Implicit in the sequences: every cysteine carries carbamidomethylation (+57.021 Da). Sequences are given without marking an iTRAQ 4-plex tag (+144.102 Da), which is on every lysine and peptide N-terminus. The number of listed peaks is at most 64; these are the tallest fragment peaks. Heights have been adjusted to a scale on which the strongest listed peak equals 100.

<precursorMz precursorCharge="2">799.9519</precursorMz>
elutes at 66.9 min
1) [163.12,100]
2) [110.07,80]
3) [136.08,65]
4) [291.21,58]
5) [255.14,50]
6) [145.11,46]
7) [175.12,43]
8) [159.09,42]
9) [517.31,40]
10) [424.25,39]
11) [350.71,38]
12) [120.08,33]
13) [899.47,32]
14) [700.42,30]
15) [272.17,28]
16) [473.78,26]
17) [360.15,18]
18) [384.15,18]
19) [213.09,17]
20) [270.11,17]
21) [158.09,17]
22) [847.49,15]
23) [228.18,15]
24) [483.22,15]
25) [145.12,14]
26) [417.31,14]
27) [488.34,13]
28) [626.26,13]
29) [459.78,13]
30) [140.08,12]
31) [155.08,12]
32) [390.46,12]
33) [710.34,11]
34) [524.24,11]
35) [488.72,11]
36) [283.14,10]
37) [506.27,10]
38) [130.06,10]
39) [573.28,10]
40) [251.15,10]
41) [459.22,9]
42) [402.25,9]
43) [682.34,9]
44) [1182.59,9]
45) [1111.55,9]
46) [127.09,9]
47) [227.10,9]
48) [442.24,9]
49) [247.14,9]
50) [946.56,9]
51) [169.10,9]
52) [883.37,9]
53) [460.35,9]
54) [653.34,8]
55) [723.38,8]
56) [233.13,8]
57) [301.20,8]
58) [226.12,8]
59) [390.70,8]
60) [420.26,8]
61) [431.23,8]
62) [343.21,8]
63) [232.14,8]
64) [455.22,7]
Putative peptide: KAPDFVFYAPR
Confidence in the match: 99%
Monoisotopic mass: 1597.8860 Da; Precursor error: +2.0 ppm; Explained intensity: 39%; Bond coverage: 9 of 10; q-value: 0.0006
Peak annotations: 120.08 [imm. F]; 136.08 [imm. Y]; 158.09 [y1-NH3]; 175.12 [y1]; 255.14 [y2-NH3]; 272.17 [y2]; 343.21 [y3]; 360.15 [internal PDF]; 417.31 [b1]; 424.25 [b5++]; 459.22 [internal PDFV]; 460.35 [a2]; 473.78 [b6++]; 488.34 [b2]; 506.27 [y4]; 653.34 [y5]; 700.42 [b4]; 847.49 [b5]; 899.47 [y7]; 946.56 [b6]; 1111.55 [y9]; 1182.59 [y10]

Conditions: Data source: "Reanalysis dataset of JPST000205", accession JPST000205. Taxon: Homo sapiens. Cleavage enzyme: trypsin. The measurements were made on LTQ Orbitrap Velos.